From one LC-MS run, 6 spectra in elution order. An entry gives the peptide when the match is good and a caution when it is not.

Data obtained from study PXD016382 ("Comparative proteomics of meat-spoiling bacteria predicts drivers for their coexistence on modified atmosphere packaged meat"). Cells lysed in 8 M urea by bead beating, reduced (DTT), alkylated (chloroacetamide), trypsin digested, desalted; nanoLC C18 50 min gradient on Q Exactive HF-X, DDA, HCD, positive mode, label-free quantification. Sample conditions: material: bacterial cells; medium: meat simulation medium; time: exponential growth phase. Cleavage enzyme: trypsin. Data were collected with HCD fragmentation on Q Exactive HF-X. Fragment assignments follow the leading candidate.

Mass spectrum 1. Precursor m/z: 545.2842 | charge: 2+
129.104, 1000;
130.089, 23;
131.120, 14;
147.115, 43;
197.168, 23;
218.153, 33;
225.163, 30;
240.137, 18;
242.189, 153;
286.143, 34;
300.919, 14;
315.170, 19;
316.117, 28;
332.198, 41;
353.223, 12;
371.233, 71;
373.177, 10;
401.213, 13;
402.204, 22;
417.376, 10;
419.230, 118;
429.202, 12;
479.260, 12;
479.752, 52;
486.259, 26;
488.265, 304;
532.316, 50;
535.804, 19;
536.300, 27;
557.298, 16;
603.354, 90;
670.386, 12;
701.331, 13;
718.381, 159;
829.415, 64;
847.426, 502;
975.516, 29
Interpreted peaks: none
Peptide: no peptide assigned

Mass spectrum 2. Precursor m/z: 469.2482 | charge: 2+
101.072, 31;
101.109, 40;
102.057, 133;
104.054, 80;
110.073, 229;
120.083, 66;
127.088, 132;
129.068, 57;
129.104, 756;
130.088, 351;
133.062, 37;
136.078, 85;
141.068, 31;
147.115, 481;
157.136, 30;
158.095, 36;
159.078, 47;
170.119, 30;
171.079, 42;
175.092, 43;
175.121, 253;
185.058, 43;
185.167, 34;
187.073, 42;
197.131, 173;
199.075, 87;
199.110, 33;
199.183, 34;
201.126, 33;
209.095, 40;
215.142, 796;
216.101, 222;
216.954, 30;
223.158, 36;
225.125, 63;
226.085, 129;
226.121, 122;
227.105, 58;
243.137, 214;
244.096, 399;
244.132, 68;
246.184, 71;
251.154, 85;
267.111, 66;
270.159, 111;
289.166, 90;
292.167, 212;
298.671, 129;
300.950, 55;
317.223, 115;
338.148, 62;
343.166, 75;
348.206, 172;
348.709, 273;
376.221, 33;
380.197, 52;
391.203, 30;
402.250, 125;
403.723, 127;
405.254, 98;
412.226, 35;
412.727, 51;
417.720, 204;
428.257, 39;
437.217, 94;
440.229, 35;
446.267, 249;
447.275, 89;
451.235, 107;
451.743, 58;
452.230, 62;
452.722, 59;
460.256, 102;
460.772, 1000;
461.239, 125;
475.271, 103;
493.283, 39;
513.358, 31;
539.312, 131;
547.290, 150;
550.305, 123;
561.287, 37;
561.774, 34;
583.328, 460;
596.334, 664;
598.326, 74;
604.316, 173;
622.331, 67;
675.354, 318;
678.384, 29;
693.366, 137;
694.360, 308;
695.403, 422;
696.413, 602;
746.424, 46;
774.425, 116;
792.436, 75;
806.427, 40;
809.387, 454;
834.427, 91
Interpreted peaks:
y1 +R 175.121
y4 +GLD 460.256
y5 +S 547.290
y6 +F 694.360
y7 +D 809.387
b2 +KD 244.132
b3 +F 391.203
y1-NH3 158.095
b2-H2O 226.121
b2-NH3 227.105
a1 101.109
F immonium 120.083
Peptide: KDFSGLDR (very likely)
Calculated monoisotopic mass: 936.4665 Da
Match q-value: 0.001
Probably co-isolated: EILHEAVK (2+, m/z 469.78): y1 147.115, b2 243.137, y2 246.184, y3 317.223, y4 446.267, b4 493.283, y5 583.328, b5 622.331, b6 693.366, y6 696.413, b7 792.436

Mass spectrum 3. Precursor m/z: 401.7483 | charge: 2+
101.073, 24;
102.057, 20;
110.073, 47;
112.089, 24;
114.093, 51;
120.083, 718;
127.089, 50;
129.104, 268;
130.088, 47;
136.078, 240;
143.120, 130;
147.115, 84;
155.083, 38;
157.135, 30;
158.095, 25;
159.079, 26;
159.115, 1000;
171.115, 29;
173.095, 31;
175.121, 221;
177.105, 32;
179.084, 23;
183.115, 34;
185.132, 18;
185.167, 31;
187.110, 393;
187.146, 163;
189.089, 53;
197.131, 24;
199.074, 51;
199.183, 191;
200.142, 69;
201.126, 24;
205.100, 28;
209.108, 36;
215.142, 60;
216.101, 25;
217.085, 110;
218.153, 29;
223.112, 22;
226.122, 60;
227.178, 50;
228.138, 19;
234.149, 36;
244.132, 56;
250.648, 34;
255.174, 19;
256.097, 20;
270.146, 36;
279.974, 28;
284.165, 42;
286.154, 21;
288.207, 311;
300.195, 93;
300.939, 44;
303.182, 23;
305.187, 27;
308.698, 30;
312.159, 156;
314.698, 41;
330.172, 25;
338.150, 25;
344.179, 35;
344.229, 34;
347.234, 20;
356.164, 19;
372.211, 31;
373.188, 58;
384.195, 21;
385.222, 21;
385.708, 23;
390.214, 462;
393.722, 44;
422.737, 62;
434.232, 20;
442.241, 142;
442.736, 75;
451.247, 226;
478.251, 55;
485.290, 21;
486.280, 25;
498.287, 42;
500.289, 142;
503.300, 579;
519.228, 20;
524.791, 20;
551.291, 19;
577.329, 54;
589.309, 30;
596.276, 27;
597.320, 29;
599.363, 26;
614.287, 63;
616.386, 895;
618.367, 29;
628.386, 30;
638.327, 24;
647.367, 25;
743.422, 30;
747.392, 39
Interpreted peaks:
y1 +R 175.121
y2 +Q 303.182
y3 +S 390.214
y4 +I 503.300
y5 +I 616.386
y5 2+ 308.698
b2 +SV 187.110
b3 +I 300.195
y1-NH3 158.095
y2-NH3 286.154
y3-NH3 373.188
y4-H2O 485.290
y5-NH3 599.363
a2 159.115
internal IS-H2O 183.115
internal II-CO 199.183
internal IS 201.126
internal SQ 216.101
internal II 227.178
Q immonium 101.073
R-NH3 immonium 112.089
Peptide: SVIISQR (likely)

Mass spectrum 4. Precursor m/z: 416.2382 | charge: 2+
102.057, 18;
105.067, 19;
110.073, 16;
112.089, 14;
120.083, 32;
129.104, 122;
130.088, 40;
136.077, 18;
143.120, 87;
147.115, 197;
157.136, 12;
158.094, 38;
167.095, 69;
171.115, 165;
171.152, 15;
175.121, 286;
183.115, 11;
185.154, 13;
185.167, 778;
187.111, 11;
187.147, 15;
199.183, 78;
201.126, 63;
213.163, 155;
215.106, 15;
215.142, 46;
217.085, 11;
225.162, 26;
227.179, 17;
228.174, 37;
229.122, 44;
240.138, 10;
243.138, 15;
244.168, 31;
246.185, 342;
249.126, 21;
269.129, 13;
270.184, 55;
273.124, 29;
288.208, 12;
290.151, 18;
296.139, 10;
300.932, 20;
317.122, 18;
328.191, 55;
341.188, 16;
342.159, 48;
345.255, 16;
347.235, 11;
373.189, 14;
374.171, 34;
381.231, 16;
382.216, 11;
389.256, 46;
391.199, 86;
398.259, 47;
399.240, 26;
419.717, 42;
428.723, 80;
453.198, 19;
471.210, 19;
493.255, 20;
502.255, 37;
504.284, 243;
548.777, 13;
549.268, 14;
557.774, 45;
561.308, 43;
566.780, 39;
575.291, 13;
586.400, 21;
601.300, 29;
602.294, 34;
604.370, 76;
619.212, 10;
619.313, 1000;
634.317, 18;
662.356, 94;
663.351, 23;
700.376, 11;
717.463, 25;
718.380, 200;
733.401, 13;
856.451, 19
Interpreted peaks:
y1 +R 175.121
y2 +D 290.151
y3 +T 391.199
y4 +L 504.284
y5 +D 619.313
y6 +V 718.380
b2 +LV 213.163
b3 +D 328.191
y1-NH3 158.094
y2-NH3 273.124
y3-H2O 373.189
y3-NH3 374.171
y5-H2O 601.300
y6-H2O 700.376
a2 185.167
internal VD-CO 187.111
internal LT-CO 187.147
internal DL-CO 201.126
internal VD 215.106
internal LT 215.142
internal TD 217.085
internal DL 229.122
R-NH3 immonium 112.089
Peptide: LVDLTDR (very likely)
Calculated monoisotopic mass: 830.4498 Da
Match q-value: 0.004

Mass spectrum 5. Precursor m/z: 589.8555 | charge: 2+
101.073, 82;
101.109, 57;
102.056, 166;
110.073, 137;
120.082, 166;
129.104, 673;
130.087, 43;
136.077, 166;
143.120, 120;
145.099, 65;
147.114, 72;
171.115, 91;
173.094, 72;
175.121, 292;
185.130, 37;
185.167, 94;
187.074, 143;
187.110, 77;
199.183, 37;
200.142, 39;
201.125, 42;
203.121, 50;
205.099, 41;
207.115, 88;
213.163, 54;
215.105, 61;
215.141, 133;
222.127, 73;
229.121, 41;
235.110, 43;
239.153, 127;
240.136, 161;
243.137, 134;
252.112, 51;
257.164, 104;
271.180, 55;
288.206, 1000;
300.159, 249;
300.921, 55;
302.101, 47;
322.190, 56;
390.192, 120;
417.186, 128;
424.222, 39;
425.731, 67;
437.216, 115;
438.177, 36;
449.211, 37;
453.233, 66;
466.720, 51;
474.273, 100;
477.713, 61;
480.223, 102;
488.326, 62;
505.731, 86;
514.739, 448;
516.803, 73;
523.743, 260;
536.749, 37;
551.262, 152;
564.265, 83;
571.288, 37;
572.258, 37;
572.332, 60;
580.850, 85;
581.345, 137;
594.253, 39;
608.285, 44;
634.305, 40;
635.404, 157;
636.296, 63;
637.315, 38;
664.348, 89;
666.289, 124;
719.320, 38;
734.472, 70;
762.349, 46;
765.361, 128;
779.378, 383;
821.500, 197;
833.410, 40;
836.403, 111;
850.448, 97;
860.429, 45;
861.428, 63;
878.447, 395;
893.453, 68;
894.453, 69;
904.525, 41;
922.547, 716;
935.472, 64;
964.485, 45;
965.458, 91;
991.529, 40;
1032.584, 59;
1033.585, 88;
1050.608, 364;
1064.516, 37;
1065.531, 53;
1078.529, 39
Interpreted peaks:
y1 +R 175.121
y2 +L 288.206
y4 +SL 488.326
y7 +SVF 821.500
y8 +T 922.547
y9 +Q 1050.608
b2 +KQ 257.164
y2-NH3 271.180
y9-NH3 1033.585
y9-H2O 2+ 516.803
b2-H2O 239.153
b2-NH3 240.136
a1 101.109
parent-H2O 2+ 580.850
parent-NH3 2+ 581.345
Q immonium 101.073
F immonium 120.082
Peptide: KQTSVFSLLR (near certain)
Calculated monoisotopic mass: 1177.6819 Da
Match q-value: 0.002
Protein: Phosphatidylglycerol lysyltransferase (mprF, A0AB35FY52)

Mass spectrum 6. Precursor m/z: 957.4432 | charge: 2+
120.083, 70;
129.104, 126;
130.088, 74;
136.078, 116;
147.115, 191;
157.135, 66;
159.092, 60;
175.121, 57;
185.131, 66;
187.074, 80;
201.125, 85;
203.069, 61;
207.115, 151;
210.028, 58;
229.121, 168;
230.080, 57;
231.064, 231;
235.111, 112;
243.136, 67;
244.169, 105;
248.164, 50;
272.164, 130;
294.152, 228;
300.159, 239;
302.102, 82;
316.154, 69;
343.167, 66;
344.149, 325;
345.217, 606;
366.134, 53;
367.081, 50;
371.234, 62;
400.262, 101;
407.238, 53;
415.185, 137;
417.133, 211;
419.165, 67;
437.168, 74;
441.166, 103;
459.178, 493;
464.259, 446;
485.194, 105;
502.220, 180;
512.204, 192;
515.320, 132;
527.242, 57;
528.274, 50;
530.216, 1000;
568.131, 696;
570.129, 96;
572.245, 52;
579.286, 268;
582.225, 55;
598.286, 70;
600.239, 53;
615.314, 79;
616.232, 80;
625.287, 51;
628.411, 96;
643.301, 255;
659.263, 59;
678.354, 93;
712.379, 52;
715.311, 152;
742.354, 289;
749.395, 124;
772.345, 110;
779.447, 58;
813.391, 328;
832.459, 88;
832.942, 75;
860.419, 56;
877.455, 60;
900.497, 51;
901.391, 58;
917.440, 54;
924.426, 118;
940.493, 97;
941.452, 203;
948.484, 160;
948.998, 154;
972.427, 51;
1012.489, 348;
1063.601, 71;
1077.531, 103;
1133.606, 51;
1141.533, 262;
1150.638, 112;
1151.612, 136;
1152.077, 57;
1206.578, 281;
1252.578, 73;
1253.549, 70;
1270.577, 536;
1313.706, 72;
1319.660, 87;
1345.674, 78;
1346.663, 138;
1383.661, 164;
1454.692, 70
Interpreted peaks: none
Peptide: none found